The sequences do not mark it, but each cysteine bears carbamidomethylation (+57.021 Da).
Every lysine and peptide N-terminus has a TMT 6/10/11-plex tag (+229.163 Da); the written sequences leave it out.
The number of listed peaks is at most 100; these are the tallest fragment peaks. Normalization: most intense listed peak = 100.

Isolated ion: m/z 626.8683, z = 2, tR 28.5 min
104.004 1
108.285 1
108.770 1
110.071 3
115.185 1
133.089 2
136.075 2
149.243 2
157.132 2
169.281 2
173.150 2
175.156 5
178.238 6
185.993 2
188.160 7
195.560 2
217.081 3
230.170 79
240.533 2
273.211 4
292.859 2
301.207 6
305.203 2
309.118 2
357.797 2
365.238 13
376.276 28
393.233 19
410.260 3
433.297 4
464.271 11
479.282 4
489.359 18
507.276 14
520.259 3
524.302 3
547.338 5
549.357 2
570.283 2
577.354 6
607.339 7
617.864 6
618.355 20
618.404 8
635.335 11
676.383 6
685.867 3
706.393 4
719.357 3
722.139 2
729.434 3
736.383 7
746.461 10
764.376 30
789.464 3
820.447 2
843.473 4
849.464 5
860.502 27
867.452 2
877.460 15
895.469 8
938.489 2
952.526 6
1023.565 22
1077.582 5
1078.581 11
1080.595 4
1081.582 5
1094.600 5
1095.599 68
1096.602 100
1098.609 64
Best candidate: AYIENGK
Match probability: 99%
Modified residues: only the fixed ones; Elemental formula: C51[13C]8H95N11[15N]2O16; Calculated monoisotopic mass: 1251.7229 Da; Precursor error: -0.7 ppm; Explained intensity: 28%; Backbone bonds with an ion: 6 of 6; Protein: Xaa-Arg dipeptidase (PM20D2, A0ABI7XM68); Residues: 323-329; Taxon: Felis catus; Neutral mass: 1251.722 Da
Fragment annotation:
mz,ion
136.075,imm Y
230.170,cleaved tag
273.211,a1
301.207,b1
376.276,y1
433.297,y2
464.271,b2
547.338,y3
549.357,a3
577.354,b3
617.864,prec-18^2
618.355,prec-17^2
676.383,y4
706.393,b4
789.464,y5
820.447,b5
849.464,a6
877.460,b6
952.526,y6

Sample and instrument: The sample material stems from Felis catus. Sample conditions: material: kidney medulla. The enzyme used for digestion was trypsin. Acquisition was done on Orbitrap Fusion Lumos.